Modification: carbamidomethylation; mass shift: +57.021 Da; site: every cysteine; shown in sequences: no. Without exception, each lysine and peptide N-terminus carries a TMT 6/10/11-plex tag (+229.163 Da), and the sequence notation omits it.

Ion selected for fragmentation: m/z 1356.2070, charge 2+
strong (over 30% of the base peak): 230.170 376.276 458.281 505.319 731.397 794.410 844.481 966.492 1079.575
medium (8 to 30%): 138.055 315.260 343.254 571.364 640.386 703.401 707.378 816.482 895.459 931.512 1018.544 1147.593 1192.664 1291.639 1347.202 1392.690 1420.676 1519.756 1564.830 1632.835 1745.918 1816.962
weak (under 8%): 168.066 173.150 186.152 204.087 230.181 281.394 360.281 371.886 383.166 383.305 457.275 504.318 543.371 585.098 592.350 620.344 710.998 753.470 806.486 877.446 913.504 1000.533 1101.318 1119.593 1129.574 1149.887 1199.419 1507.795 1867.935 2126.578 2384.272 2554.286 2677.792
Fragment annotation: whole tag = 230.170; a1 = 315.260; b1 = 343.254; y1 = 376.276; b2 = 458.281; y2 = 505.319; a3 = 543.371; b3 = 571.364; y3 = 620.344; a4 = 703.401; y4 = 707.378; b4 = 731.397; y5 = 794.410; a5 = 816.482; b5 = 844.481; y6-H2O = 877.446; y6 = 895.459; b6-H2O = 913.504; b6 = 931.512; y7 = 966.492; b7-H2O = 1000.533; b7 = 1018.544; y8 = 1079.575; a8 = 1119.593; b8-H2O = 1129.574; b8 = 1147.593; y9 = 1192.664; b10 = 1291.639; precursor-H2O^2 = 1347.202; a11 = 1392.690; b11 = 1420.676; y12 = 1507.795; b12 = 1519.756; y13 = 1564.830; b13 = 1632.835; b14 = 1745.918; b15 = 1816.962; y16 = 1867.935
Possible identities:
* IDLCLSSEGSEVILATSSDEK | very high
Molecular formula: C109[13C]8H197N25[15N]2O43S; Calculated monoisotopic mass: 2710.3988 Da; Cleavages seen: 20 of 20

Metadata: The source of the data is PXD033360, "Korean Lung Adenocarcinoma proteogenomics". The sample is from Homo sapiens. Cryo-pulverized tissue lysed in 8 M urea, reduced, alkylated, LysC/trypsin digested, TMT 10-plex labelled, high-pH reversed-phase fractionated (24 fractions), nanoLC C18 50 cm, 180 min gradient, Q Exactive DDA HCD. Experimental condition: material: lung tissue; clinical group: never-smoker lung adenocarcinoma without EGFR or ALK alteration; extract: tryptic peptides, high-pH reversed-phase fraction, global proteome; fraction: 8. Digestion enzyme: trypsin. These are HCD spectra acquired on Q Exactive.